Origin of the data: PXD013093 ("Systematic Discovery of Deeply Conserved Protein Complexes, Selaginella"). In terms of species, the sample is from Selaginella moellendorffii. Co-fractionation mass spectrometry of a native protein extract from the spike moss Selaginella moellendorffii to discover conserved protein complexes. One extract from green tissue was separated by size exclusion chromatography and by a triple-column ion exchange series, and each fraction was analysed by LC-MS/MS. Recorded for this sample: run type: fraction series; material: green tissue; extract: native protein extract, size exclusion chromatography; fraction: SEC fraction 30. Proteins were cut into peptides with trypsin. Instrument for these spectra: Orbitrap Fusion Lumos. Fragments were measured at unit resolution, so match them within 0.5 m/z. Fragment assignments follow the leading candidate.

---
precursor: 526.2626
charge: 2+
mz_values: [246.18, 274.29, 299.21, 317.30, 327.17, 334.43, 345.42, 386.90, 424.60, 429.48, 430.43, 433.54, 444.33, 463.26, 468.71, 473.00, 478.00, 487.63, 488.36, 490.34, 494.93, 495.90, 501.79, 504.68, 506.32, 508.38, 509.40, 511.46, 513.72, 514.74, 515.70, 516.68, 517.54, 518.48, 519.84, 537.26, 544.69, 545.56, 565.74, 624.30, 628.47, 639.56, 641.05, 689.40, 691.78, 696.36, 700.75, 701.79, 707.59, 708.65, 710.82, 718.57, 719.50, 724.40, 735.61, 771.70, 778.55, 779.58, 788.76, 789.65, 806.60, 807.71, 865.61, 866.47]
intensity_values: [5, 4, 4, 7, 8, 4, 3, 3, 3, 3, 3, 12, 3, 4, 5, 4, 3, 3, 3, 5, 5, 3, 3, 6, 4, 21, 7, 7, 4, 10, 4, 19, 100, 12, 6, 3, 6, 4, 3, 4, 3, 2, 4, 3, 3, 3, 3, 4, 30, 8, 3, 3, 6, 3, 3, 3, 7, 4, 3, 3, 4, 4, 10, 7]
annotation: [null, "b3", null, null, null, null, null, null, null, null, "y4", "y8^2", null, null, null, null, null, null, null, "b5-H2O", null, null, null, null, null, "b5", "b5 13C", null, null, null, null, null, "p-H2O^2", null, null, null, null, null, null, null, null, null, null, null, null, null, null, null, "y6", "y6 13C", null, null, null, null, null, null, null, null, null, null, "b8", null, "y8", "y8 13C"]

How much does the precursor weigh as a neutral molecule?
First m/z − 1.00728, then × 2: 1050.511 Da.

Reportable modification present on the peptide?
No, none.

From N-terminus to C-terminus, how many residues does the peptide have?
Residues: 10.

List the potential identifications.
1. ADSAYNLAAR, probability 99%